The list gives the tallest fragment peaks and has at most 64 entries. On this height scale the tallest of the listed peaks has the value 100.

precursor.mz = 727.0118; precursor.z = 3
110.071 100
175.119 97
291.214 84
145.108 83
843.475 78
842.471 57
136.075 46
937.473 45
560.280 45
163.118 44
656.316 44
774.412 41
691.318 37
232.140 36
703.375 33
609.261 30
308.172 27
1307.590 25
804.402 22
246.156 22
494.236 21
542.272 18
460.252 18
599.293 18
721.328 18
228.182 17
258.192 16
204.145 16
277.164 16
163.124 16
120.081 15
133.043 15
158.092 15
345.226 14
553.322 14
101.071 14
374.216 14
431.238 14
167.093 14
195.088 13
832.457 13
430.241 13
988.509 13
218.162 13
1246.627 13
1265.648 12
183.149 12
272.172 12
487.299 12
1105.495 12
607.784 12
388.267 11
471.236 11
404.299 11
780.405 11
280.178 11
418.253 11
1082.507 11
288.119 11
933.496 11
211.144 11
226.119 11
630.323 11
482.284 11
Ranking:
- (+144.10)-TGQEMIEDGHYASEAVAAR (high)
Modifications: an iTRAQ 4-plex tag on the N-terminus
Elemental formula: C88[13C]3H143N26[15N]O33S
Taxon: Mus musculus
Measured neutral mass: 2178.014 Da
Stretches of unproven order: G2-Q3, E7-G9, S13-E14, A15-A18
Peak labels: 110.071 (imm(H)), 175.119 (y1), 145.108 (whole tag), 136.075 (imm(Y)), 937.473 (y9), 560.280 (b4), 774.412 (y8), 691.318 (b5), 703.375 (y7), 804.402 (b6), 246.156 (b1), 542.272 (b4-H2O), 721.328 (precursor-NH3+++), 158.092 (y1-NH3), 101.071 (imm(Q)), 431.238 (b3), 218.162 (a1), 487.299 (y5), 1105.495 (b9), 288.119 (int ASE)

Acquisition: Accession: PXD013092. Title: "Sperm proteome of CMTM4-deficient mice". The sample under study is from Mus musculus. Sample conditions: material: sperm; itraq mix: Cmtm4 knockout and wild type. The digest was prepared with trypsin. The mass spectrometer was Q Exactive.